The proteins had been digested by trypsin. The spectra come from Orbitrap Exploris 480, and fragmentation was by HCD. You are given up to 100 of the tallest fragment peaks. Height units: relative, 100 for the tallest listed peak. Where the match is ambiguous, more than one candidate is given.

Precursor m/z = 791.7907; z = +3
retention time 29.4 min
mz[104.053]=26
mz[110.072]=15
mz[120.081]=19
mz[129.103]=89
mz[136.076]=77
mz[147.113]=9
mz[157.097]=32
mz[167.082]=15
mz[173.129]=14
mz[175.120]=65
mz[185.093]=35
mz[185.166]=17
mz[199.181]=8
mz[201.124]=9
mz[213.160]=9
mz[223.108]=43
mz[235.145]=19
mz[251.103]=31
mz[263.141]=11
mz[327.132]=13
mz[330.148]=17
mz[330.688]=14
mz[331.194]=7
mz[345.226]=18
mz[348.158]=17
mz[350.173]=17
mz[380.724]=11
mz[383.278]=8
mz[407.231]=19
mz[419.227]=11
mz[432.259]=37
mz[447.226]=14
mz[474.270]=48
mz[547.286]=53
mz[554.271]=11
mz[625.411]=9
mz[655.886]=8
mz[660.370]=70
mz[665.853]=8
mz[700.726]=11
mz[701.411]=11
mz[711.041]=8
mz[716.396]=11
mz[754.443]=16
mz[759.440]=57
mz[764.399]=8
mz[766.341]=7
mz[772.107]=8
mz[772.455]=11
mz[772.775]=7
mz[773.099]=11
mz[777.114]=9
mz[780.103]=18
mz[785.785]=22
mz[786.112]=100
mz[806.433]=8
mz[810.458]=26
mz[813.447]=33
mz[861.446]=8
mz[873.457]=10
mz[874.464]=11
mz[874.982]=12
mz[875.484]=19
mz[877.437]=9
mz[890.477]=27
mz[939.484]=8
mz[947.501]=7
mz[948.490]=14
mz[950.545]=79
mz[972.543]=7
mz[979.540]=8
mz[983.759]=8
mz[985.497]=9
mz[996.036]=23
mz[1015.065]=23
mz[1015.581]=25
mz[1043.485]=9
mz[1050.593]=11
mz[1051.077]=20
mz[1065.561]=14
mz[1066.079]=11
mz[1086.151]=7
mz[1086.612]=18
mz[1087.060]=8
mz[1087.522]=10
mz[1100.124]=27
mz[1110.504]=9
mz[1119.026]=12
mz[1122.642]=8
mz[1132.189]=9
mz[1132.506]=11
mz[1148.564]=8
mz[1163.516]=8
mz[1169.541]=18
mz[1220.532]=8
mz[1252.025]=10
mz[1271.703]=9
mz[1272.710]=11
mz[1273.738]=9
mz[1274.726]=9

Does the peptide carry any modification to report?
No modifications to list.

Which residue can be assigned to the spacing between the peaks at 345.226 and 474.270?
The difference is 129.044, which corresponds to glutamate (E), residue mass 129.043.

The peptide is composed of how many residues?
Peptide length = 20 residues.

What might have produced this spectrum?
LLRLEEILHQRVVGQDEAVR
Estimated confidence: very high, 99%

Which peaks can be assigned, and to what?
ion	m/z
precursor-NH3 3+	786.112
b16 2+	950.545
y1	175.120
y4	474.270
b19 2+	1100.124
y14 2+	810.458
b17 2+	1015.065
y17 2+	996.036
precursor-H2O 3+	785.785
y15 2+ iso1	875.484
y3	345.226
y6-H2O 2+	350.173
b6	754.443
imm(H)	110.072
y18-NH3 2+	1065.561
y15 2+	874.982
b18 2+	1050.593
b11 2+	701.411
y18 3+	716.396
y8 iso1	874.464
y8	873.457
b5	625.411
b3	383.278
a2	199.181
y16 2+	939.484